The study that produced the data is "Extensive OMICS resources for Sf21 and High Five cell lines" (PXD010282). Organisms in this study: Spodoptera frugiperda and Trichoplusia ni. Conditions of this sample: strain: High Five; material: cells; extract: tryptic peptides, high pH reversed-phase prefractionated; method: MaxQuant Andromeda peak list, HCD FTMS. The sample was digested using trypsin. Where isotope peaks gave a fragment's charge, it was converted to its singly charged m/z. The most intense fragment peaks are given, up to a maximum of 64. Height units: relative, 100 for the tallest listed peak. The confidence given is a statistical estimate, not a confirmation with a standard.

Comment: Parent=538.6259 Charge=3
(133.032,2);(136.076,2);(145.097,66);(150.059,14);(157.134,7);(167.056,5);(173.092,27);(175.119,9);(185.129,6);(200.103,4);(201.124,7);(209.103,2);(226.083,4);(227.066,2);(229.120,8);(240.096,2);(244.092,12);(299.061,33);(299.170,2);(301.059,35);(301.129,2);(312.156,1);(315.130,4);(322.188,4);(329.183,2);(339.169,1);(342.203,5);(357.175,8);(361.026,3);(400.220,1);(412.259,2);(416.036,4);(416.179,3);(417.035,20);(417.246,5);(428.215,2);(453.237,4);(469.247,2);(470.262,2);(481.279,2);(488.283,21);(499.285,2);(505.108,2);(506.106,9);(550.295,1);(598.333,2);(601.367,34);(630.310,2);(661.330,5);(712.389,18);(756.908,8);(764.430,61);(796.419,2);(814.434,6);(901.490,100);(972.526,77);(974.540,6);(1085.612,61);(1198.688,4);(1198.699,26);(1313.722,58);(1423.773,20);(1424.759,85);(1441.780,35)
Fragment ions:
mz,ion
901.490,y_7
1424.759,y_12-NH3
972.526,y_8
145.097,a_2
1085.612,y_9
764.430,y_6
1313.722,y_11
1441.780,y_12
601.367,y_5
173.092,b_2
1198.699,y_10
488.283,y_4
1423.773,y_12-H2O
712.389,y_12-H2O(2+)
244.092,int(QD)
175.119,y_1
357.175,int(QDI)
756.908,y_13(2+)
229.120,int(DI)
201.124,int(DI-CO)
157.134,int(LA-CO)
185.129,int(LA)
342.203,int(DIL)
417.246,y_3
200.103,int(AQ)
322.188,int(LAH)
315.130,int(AQD)
416.179,b_4
136.076,Y immonium
209.103,int(AH)
428.215,int(AQDI)
301.129,int(HY)
470.262,int(QDIL)
400.220,y_3-NH3
Assignment: TAQDILAHYLALER [confident, 99%]
Modified residues: none | Share of listed intensity explained: 81% | Backbone bonds with an ion: 12 of 13 | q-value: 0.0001 | From protein: Conserved oligomeric Golgi complex subunit 4 (LOC113501375, A0A7E5WCD6) | Residues: 362-375 | Order taken from the database: L12-E13